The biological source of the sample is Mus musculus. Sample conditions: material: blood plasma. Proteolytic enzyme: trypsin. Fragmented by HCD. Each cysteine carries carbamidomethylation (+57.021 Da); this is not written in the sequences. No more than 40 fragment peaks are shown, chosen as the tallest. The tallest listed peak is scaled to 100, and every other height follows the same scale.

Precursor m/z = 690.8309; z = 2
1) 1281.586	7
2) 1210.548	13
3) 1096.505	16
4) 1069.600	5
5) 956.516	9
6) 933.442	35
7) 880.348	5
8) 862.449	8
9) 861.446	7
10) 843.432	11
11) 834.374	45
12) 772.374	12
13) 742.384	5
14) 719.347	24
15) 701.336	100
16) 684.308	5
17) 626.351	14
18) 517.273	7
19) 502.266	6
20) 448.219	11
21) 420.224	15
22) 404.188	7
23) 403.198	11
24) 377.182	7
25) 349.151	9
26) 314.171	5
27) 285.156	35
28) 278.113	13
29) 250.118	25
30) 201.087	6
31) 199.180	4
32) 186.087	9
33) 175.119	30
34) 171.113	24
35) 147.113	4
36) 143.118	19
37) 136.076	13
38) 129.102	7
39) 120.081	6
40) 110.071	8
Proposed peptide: VANYVDW(ox)INDR (prob. 90%)
Calculated monoisotopic mass: 1379.6470 Da | Share of listed intensity explained: 77% | Backbone bonds with an ion: 9 of 10 | Taxon: Mus musculus | Residues the ladder does not order: N9-D10
Explained peaks:
- y1, 175.12
- y3, 404.19
- y4, 517.27
- y5, 719.35
- y6, 834.37
- y7, 933.44
- y8, 1096.51
- y9, 1210.55
- y10, 1281.59
- b2, 171.11
- b3, 285.16
- b4, 448.22
- y5-H2O, 701.34
- a2, 143.12
- a4, 420.22
- int. AN, 186.09
- int. NY-CO, 250.12
- int. NY, 278.11
- int. ANY, 349.15
- int. NYV, 377.18
- imm. Y, 136.08